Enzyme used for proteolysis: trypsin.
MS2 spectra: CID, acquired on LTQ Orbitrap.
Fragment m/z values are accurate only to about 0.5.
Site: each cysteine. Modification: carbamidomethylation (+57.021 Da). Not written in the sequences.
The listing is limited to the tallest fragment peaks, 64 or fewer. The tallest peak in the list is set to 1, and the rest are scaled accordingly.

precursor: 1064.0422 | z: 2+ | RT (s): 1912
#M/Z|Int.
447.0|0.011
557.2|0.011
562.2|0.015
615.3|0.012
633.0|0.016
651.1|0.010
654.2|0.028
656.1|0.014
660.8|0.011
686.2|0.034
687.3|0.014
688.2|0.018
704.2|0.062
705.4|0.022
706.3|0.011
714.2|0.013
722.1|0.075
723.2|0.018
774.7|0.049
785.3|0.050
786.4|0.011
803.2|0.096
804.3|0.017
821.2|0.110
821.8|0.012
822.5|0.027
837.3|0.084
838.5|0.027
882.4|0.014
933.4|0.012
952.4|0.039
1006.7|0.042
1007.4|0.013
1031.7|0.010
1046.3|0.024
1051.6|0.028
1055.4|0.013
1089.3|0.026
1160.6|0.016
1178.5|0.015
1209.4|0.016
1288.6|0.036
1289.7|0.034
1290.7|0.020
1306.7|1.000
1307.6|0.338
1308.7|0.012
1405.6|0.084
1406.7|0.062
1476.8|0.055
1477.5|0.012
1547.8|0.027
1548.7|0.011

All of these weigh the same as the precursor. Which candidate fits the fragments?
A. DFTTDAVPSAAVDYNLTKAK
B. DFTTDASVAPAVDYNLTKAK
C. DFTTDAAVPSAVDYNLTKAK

Option C. Matched fragment ions of the b and y series: 13 for A, 13 for B and 19 for C.

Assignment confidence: 0.99
Labelled peaks: y7 at 837.3; y8 at 952.4; y9 at 1051.6; y12 at 1306.7; y13 at 1405.6; y14 at 1476.8; y15 at 1547.8; y15^2 at 774.7; y19^2 at 1006.7; b7 at 722.1; b8 at 821.2; y12-18 at 1288.6; b7-18 at 704.2; b8-18 at 803.2; b7 iso1 at 723.2; b8-18 iso1 at 804.3; y7 iso1 at 838.5; y12 iso1 at 1307.6; y13 iso1 at 1406.7; y15 iso1 at 1548.7